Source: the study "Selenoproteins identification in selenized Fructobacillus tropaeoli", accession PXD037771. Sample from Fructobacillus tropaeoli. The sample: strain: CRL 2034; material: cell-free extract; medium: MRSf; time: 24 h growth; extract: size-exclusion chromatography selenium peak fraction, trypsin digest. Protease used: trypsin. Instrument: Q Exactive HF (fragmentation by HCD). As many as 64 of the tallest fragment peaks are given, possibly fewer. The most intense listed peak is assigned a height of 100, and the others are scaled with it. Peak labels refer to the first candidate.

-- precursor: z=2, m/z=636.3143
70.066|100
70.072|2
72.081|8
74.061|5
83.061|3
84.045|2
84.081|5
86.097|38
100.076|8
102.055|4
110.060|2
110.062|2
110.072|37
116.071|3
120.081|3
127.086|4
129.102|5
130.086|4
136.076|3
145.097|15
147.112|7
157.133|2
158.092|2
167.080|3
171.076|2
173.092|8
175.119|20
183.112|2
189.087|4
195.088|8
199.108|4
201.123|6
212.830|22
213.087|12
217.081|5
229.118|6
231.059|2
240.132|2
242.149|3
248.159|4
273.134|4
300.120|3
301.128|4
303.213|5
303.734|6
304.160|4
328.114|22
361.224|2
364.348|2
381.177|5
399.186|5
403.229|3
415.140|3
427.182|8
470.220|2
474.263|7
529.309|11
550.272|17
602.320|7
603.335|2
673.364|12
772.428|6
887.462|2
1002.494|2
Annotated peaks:
* 175.119 = y1
* 304.160 = y2
* 403.229 = y3
* 474.263 = y4
* 602.320 = y5
* 673.364 = y6
* 772.428 = y7
* 887.462 = y8
* 1002.494 = y9
* 550.272 = y10^2
* 173.092 = b2
* 158.092 = y1-NH3
* 145.097 = a2
* 242.149 = a3
* 199.108 = int. TP
* 201.123 = int. VE-CO
* 213.087 = int. PN[+0.9840]
* 229.118 = int. VE
* 231.059 = int. N[+0.9840]D
* 328.114 = int. PN[+0.9840]D
* 427.182 = int. PN[+0.9840]DV
* 70.066 = immonium P
* 72.081 = immonium V
* 74.061 = immonium T
* 84.045 = immonium E-H2O
* 102.055 = immonium E
Potential peptides:
- ATPN[+0.9840]DVAQAVER | 0.99
Molecular formula: C52H86N16O21 | Calculated monoisotopic mass: 1270.6153 Da | Cleavages seen: 10 of 11 | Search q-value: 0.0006 | Order not shown by the fragments: A1-T2